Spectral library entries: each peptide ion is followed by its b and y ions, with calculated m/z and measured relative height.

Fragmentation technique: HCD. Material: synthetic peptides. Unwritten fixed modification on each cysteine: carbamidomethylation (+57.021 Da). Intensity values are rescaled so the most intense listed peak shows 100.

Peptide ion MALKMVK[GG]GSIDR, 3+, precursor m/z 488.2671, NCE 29
175.119: 20 "y1"
203.085: 27 "b2"
290.146: 5 "y2"
316.169: 3 "b3"
395.214: 15 "y6^2+"
403.230: 8 "y3"
444.264: 11 "b4"
444.749: 4 "y7^2+"
490.262: 19 "y4"
510.269: 4 "y8^2+"
547.283: 90 "y5"
574.316: 53 "y9^2+"
575.304: 14 "b5"
630.858: 68 "y10^2+"
666.377: 100 "y11^2+"
674.373: 13 "b6"
789.421: 26 "y6"
888.490: 25 "y7"
1019.530: 40 "y8"
1147.625: 3 "y9"

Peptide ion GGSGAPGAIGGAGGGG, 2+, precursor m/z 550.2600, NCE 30
115.050: 28 "b2"
133.061: 78 "y2"
190.082: 31 "y3"
202.082: 4 "b3"
247.104: 49 "y4"
318.141: 17 "y5"
330.141: 8 "b5"
375.162: 29 "y6"
432.184: 100 "y7"
484.215: 11 "b7"
545.268: 89 "y8"
555.252: 42 "b8"
616.305: 5 "y9"
668.336: 29 "b9"
725.358: 7 "b10"
770.379: 20 "y11"
782.379: 20 "b11"
853.416: 10 "b12"
910.438: 9 "b13"
967.459: 6 "b14"

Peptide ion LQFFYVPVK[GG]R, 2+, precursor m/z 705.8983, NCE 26
175.119: 4 "y1"
242.150: 65 "b2"
389.218: 32 "b3"
417.257: 2 "y2"
438.259: 2 "y6^2+"
511.793: 2 "y7^2+"
516.325: 1 "y3"
536.287: 10 "b4"
585.327: 16 "y8^2+"
613.378: 100 "y4"
649.356: 6 "y9^2+"
699.350: 10 "b5"
712.446: 41 "y5"
798.419: 13 "b6"
875.510: 53 "y6"
1022.578: 41 "y7"
1169.647: 69 "y8"
1236.678: 1 "b9"

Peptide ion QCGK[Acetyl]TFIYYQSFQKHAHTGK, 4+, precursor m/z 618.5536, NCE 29
147.113: 11 "y1"
204.134: 5 "y2"
289.096: 3 "b2"
305.182: 12 "y3"
346.118: 5 "b3"
439.215: 3 "b7^2+"
442.241: 3 "y4"
513.278: 3 "y5"
516.224: 4 "b4"
532.264: 10 "y13^3+"
570.799: 24 "y10^2+"
617.271: 22 "b5"
634.828: 23 "y11^2+"
650.337: 11 "y6"
716.360: 57 "y12^2+"
764.340: 22 "b6"
778.432: 10 "y7"
797.892: 100 "y13^2+"
854.434: 29 "y14^2+"
877.424: 8 "b7"
927.968: 9 "y15^2+"
978.492: 5 "y16^2+"
1140.591: 4 "y10"

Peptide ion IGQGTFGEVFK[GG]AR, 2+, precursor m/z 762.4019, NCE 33
171.113: 8 "b2"
175.119: 16 "y1"
246.156: 11 "y2"
299.171: 8 "b3"
356.193: 5 "b4"
488.294: 9 "y3"
604.309: 4 "b6"
613.320: 4 "y10^2+"
635.362: 35 "y4"
705.860: 6 "y12^2+"
734.431: 38 "y5"
863.473: 23 "y6"
920.495: 100 "y7"
1067.563: 76 "y8"
1168.611: 29 "y9"
1225.632: 69 "y10"
1410.712: 11 "y12"

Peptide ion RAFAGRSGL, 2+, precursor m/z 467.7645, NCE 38
132.102: 56 "y1"
189.123: 58 "y2"
228.146: 14 "b2"
276.155: 11 "y3"
330.190: 75 "b6^2+"
373.706: 16 "b7^2+"
375.214: 23 "b3"
402.217: 21 "b8^2+"
446.251: 48 "b4"
489.278: 19 "y5"
503.272: 72 "b5"
560.315: 42 "y6"
707.383: 90 "y7"
778.421: 100 "y8"

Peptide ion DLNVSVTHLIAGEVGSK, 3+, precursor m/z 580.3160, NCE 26
229.118: 22 "b2"
291.166: 2 "y3"
343.161: 23 "b3"
390.235: 3 "y4"
442.230: 6 "b4"
505.785: 5 "y10^2+"
556.309: 12 "y11^2+"
576.299: 7 "y6"
605.843: 11 "y12^2+"
647.336: 15 "y7"
649.359: 93 "y13^2+"
698.893: 39 "y14^2+"
755.915: 100 "y15^2+"
760.420: 8 "y8"
873.504: 5 "y9"
979.521: 3 "b9"
1010.563: 2 "y10"
1111.611: 2 "y11"

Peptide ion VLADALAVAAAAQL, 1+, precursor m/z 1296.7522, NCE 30
213.160: 5 "b2"
260.160: 5 "y2"
284.197: 13 "b3"
331.198: 3 "y3"
399.224: 20 "b4"
470.261: 56 "b5"
544.309: 3 "y6"
583.345: 40 "b6"
643.377: 3 "y7"
654.382: 100 "b7"
753.451: 52 "b8"
824.488: 56 "b9"
895.525: 28 "b10"
966.562: 14 "b11"